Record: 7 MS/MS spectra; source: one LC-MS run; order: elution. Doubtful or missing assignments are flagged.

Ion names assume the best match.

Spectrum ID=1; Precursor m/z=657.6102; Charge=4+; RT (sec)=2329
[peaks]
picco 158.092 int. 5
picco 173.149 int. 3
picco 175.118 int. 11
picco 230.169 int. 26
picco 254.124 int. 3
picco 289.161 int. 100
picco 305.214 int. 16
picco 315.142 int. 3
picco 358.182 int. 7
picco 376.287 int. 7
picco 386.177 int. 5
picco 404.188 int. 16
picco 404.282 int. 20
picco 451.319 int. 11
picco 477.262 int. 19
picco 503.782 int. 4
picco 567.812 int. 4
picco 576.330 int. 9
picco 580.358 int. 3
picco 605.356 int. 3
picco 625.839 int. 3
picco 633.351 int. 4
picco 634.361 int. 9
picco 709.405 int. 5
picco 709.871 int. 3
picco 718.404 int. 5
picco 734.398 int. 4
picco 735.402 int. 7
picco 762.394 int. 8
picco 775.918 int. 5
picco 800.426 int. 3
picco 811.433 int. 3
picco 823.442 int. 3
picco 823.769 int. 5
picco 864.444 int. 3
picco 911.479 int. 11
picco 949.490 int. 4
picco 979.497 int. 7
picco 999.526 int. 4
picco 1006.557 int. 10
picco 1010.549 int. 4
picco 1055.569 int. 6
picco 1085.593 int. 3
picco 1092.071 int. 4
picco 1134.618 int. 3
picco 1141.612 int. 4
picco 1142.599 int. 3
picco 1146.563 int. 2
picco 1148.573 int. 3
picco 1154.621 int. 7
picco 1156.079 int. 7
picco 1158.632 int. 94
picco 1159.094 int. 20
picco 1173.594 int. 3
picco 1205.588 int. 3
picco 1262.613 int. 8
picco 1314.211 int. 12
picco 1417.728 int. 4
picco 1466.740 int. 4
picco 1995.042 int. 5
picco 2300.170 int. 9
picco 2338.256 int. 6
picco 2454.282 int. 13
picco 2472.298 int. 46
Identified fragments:
y1: 175.118
y3: 289.161
y4: 404.188
y7: 1006.557
y7 2+: 503.782
y9: 1134.618
y9 2+: 567.812
b2: 477.262
b3: 576.330
b4: 633.351
b5: 762.394
b10 2+: 775.918
b11 2+: 811.433
y1-NH3: 158.092
y4-H2O: 386.177
a4: 605.356
a5: 734.398
parent 2+: 1314.211
P(ox)GK(tmtpro)D internal: 718.404
whole tag: 305.214
Best match: (tmtpro)-GDVGEK(tmtpro)GP(ox)EGAP(ox)GK(tmtpro)DGGR - 55% or anything else - 45%
Measured neutral mass: 2626.412 Da

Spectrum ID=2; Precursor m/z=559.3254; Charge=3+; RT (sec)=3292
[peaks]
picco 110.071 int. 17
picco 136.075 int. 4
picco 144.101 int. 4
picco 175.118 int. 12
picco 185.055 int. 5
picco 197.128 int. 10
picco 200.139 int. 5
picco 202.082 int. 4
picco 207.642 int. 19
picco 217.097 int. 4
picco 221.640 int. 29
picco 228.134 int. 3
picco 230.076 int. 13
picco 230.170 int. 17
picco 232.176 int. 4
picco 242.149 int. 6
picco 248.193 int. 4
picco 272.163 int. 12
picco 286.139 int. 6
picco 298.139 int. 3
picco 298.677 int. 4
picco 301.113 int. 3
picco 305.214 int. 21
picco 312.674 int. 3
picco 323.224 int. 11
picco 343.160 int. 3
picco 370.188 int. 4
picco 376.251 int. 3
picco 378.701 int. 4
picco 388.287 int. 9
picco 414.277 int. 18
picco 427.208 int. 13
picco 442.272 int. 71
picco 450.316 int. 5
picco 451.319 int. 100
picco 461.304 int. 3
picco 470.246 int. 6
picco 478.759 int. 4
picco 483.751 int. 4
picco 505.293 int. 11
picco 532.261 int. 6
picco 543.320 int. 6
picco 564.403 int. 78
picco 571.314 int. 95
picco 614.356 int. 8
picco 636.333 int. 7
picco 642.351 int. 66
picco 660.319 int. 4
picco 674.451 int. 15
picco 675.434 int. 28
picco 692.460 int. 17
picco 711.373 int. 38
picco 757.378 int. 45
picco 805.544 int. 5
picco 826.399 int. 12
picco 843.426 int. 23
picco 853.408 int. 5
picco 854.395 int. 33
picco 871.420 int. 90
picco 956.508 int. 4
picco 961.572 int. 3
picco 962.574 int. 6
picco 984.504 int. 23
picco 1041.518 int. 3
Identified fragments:
y1: 451.319
y2: 564.403
y3: 692.460
y4: 805.544
b1: 442.272
b1 2+: 221.640
b2: 571.314
b3: 642.351
b4: 757.378
b5: 871.420
b6: 984.504
y3-H2O: 674.451
y3-NH3: 675.434
b3-H2O 2+: 312.674
b4-H2O 2+: 370.188
b5-H2O: 853.408
b5-NH3: 854.395
b5-H2O 2+: 427.208
b6-H2O 2+: 483.751
a1: 414.277
a2: 543.320
a3: 614.356
a5: 843.426
a6: 956.508
NL-CO internal: 200.139
N(deam)N-CO internal: 202.082
NL internal: 228.134
N(deam)N internal: 230.076
LQ internal: 242.149
AN(deam)N internal: 301.113
N(deam)NL internal: 343.160
H immonium: 110.071
whole tag: 305.214
Best match: (tmtpro)-HEAN(deam)NLQLK(tmtpro) - 65% or (tmtpro)-HEANN(deam)LQLK(tmtpro) - 30%
Measured neutral mass: 1674.954 Da

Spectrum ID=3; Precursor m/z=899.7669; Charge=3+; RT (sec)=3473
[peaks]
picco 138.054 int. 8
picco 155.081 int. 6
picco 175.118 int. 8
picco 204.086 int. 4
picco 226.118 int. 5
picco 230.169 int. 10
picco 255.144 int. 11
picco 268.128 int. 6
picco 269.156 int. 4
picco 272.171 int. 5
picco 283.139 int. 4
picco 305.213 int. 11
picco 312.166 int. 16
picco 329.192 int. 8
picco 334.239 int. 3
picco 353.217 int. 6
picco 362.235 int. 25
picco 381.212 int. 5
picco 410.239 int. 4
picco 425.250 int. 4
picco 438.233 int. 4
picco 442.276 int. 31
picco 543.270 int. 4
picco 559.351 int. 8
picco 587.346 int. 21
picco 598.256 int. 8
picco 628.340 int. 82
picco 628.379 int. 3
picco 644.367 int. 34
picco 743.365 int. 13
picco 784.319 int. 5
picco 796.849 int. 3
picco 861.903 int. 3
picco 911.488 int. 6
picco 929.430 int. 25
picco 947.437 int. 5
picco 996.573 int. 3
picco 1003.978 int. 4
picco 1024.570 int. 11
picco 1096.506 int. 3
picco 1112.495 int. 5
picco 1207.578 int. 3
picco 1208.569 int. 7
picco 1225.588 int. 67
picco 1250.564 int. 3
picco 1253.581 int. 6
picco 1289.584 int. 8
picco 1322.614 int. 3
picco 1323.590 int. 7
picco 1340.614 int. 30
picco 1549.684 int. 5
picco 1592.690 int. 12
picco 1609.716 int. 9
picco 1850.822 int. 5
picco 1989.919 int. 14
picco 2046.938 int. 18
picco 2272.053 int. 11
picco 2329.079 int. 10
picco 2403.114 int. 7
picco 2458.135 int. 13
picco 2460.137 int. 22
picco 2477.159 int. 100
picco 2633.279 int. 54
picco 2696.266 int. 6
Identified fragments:
y1: 175.118
y2: 272.171
y3: 329.192
y4: 442.276
y6: 628.340
y7: 743.365
y9: 929.430
y10 2+: 543.270
y12: 1289.584
b1: 362.235
b3: 587.346
b4: 644.367
b7: 911.488
b8: 1024.570
y2-NH3: 255.144
y3-NH3: 312.166
y4-NH3: 425.250
y12-CH4SO: 1225.588
y13-CH4SO: 1340.614
y16-CH4SO: 1609.716
y20-CH4SO: 1989.919
y21-CH4SO: 2046.938
y23-CH4SO: 2272.053
b23-NH3 2+: 1253.581
a1: 334.239
a3: 559.351
a8: 996.573
GPP(ox) internal: 268.128
PQG internal: 283.139
PP(ox)GL internal: 381.212
P(ox)GLPG internal: 438.233
whole tag: 305.213
Best match: (tmtpro)-GPQGPP(ox)GLPGDDGM(ox)RGEDGEIGPR - 45% or (tmtpro)-GPQGPP(ox)GLP(ox)GDDGMRGEDGEIGPR - 25% or anything else - 30%
Measured neutral mass: 2696.279 Da

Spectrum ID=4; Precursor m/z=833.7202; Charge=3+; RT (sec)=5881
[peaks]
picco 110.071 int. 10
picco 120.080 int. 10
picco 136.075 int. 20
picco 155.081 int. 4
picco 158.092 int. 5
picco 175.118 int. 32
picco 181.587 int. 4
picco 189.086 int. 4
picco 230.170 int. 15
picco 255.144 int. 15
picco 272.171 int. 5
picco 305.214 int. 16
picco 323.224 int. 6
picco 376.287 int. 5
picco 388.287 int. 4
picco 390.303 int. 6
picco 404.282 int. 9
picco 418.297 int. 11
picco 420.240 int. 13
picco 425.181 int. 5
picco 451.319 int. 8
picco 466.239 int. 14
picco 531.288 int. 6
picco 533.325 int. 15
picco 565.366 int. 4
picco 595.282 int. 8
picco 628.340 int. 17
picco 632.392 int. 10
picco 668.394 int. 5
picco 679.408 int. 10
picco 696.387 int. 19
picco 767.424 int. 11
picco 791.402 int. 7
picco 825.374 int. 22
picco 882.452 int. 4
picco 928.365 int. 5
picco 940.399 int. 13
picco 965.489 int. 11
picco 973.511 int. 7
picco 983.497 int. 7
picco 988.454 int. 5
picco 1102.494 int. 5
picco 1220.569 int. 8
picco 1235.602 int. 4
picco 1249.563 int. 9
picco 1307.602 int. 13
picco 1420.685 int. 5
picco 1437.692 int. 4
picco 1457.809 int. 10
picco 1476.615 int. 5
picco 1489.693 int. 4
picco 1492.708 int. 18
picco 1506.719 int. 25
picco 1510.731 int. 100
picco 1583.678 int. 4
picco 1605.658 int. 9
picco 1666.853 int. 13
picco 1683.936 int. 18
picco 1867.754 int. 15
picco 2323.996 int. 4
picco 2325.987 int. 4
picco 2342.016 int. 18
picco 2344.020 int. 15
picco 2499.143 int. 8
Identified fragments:
y1: 175.118
y4: 466.239
y5: 595.282
y7: 825.374
y8: 940.399
y13: 1476.615
y14: 1605.658
y16: 1867.754
b1: 404.282
b3: 632.392
y1-NH3: 158.092
a1: 376.287
parent: 2499.143
F immonium: 120.080
whole tag: 305.214
Best match: (tmtpro)-VIDFDENTALDDTEEGSFR and a sodium ion in place of a proton (+21.982 Da), position not fixed by the fragments - 90%
Measured neutral mass: 2498.139 Da

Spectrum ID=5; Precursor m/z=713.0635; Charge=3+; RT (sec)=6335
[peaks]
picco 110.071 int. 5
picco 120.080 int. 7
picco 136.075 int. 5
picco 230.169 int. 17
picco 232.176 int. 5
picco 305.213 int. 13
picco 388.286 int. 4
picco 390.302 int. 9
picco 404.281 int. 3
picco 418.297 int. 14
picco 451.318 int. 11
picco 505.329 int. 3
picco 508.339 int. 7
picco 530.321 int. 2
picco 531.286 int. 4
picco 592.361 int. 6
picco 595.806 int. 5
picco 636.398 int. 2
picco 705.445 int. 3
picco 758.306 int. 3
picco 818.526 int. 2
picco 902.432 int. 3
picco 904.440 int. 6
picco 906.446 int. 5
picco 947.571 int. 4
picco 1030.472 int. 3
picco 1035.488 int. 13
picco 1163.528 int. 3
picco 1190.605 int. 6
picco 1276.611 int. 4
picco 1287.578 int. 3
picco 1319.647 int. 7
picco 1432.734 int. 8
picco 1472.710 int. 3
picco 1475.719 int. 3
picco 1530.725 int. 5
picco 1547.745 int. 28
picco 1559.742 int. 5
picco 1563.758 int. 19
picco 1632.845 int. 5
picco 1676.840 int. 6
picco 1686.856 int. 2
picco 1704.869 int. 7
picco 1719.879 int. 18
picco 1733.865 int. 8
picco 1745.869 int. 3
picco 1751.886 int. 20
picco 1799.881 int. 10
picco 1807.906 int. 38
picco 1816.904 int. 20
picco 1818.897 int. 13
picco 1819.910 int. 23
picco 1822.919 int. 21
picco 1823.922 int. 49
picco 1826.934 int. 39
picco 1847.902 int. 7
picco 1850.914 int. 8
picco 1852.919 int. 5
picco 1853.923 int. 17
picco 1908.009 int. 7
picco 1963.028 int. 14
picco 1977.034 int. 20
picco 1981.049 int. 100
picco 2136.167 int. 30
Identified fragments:
y1: 451.318
y2: 508.339
y3: 636.398
y7: 1190.605
y7 2+: 595.806
y8: 1319.647
y9: 1432.734
y11: 1632.845
y12: 1719.879
b1: 418.297
b2: 505.329
b3: 592.361
b4: 705.445
b5: 818.526
b6: 947.571
b12: 1686.856
a1: 390.302
F immonium: 120.080
whole tag: 305.213
Best match: (tmtpro)-ISSLLEEQFQQGK(tmtpro) + a sodium ion in place of a proton (+21.982 Da) (site open) - 90%
Measured neutral mass: 2136.169 Da

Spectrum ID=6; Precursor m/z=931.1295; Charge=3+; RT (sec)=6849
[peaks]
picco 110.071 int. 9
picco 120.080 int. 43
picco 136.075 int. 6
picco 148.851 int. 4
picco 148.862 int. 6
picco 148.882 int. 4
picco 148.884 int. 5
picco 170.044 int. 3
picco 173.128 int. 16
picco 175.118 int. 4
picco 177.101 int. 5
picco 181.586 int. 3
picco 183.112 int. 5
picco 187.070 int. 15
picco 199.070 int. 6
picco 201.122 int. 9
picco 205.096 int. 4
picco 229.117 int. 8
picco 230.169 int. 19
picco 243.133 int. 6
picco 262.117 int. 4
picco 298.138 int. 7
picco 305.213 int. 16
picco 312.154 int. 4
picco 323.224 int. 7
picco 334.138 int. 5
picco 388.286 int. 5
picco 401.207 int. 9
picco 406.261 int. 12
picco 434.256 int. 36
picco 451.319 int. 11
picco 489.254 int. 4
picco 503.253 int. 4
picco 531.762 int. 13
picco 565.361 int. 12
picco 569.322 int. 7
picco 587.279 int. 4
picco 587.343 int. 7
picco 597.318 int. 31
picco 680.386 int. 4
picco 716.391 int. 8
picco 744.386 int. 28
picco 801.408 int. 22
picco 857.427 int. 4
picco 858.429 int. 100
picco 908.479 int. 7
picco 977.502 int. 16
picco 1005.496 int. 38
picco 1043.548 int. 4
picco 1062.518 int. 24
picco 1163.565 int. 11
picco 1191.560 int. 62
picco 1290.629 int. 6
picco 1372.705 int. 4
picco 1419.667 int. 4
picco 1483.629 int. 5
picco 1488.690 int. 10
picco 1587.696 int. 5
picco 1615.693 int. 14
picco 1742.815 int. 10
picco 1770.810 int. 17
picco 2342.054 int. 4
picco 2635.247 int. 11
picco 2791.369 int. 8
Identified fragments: none
Best match: unidentified
Measured neutral mass: 2790.367 Da

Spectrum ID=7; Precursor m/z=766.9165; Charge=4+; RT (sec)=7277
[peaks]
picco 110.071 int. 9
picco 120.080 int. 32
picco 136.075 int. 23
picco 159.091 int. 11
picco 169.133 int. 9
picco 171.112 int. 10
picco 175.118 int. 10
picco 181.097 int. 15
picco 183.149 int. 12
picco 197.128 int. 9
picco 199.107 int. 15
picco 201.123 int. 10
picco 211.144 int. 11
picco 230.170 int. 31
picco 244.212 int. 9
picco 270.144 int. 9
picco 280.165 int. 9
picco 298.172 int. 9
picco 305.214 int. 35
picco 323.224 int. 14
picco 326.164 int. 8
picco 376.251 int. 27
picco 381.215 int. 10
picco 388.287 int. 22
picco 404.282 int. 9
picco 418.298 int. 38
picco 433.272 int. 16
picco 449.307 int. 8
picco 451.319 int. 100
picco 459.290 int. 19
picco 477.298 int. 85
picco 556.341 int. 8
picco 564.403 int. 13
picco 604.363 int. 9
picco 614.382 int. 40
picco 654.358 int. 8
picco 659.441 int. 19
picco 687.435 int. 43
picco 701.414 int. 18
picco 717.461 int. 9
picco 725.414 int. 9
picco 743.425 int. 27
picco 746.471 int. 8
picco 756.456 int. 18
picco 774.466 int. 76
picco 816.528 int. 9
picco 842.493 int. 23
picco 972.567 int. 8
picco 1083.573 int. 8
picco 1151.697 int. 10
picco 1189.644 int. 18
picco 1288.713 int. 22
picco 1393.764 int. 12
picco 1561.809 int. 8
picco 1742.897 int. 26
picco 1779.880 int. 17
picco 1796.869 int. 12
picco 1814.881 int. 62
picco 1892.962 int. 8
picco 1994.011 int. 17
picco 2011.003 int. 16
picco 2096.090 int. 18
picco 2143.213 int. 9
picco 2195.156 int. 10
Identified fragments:
y1: 451.319
y2: 614.382
y3: 743.425
y4: 842.493
y7: 1151.697
y11: 1561.809
y13: 1779.880
y14: 1892.962
y15: 1994.011
b1: 376.251
b2: 477.298
b4: 687.435
b5: 774.466
b7: 972.567
b15: 1814.881
b17: 2011.003
y3-H2O: 725.414
b2-H2O: 459.290
b3-H2O: 556.341
b5-H2O: 756.456
b15-H2O: 1796.869
a2: 449.307
a4: 659.441
a5: 746.471
VP-CO internal: 169.133
TP-CO internal: 171.112
TP-H2O internal: 181.097
PL-CO internal: 183.149
VP internal: 197.128
TP internal: 199.107
LS internal: 201.123
PL internal: 211.144
Y immonium: 136.075
whole tag: 305.214
Best match: (tmtpro)-ATPLSPTVTLSMSADVPLVVEYK(tmtpro) with a calcium ion in place of two protons (+37.947 Da) (unlocalised) - 90%
Measured neutral mass: 3063.637 Da

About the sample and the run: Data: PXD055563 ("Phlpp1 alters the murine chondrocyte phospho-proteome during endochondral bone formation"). Species of origin: Mus musculus. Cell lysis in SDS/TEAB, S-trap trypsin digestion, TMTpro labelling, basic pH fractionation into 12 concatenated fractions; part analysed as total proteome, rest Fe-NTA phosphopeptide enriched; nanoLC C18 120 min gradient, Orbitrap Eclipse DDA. Sample conditions: material: chondrocytes; extract: total protein (unenriched); fraction: 11. Proteins were digested with trypsin.